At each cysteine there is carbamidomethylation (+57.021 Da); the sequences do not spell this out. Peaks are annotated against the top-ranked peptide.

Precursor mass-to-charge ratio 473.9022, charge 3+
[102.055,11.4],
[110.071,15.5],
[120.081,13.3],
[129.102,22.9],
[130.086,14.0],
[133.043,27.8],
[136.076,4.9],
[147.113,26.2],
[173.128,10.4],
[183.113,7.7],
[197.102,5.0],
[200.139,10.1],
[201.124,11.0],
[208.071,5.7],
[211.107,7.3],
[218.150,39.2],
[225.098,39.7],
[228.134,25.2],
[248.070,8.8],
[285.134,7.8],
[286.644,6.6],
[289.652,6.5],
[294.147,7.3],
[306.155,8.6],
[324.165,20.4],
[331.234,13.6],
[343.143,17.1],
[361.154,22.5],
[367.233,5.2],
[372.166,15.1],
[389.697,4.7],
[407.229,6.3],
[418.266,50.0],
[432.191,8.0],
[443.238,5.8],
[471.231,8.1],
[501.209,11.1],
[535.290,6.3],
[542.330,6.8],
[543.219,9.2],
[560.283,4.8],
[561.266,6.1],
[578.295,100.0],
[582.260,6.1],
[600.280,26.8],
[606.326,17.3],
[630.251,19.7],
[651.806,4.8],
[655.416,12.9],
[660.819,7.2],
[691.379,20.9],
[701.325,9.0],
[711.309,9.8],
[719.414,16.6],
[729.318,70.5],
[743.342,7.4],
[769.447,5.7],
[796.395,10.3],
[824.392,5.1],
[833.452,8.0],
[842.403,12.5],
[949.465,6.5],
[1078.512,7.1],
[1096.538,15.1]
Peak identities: 147.113 y(1) +K | 218.150 y(2) +A | 331.234 y(3) +L | 418.266 y(4) +S | 578.295 y(5) +C | 289.652 y(5)++ | 691.379 y(6) +L | 949.465 y(8) +EE | 1096.538 y(9) +F | 660.819 y(11)++ +SH | 324.165 b(3) +VSH | 471.231 b(4) +F | 600.280 b(5) +E | 729.318 b(6) +E | 842.403 b(7) +L | 129.102 y(1)-H2O | 130.086 y(1)-NH3 | 200.139 y(2)-H2O | 201.124 y(2)-NH3 | 560.283 y(5)-H2O | 561.266 y(5)-NH3 | 651.806 y(11)-H2O++ | 306.155 b(3)-H2O | 711.309 b(6)-H2O | 824.392 b(7)-H2O | 443.238 a(4) | 701.325 a(6) | 197.102 internal SH-CO | 225.098 internal SH | 248.070 internal CS | 285.134 internal HF | 343.143 internal LCS-H2O | 361.154 internal LCS | 372.166 internal SHF | 432.191 internal CSLA | 501.209 internal SHFE | 543.219 internal HFEE | 102.055 E immonium | 110.071 H immonium | 120.081 F immonium | 133.043 C(cam) immonium
Match: VSHFEELCSLAK 99%
Bond coverage: 10 of 11; Source protein: Pyruvate kinase (SMACR_04927, A0A8S8ZME6); Precursor neutral mass: 1418.685 Da; Peptide ends: one end was not made by the enzyme; Residues whose order the peaks leave open: S2-H3

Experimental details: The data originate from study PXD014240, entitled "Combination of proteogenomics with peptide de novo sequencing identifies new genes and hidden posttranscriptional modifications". Taxon: Sordaria macrospora. Sample conditions: strain: R19027 (wild type); genotype: wild type; genome: PRJNA391581; material: mycelium; time: 7 days; medium: BMM liquid medium; method: trypsin digestion, pH 8. Peptides were produced with trypsin as the protease.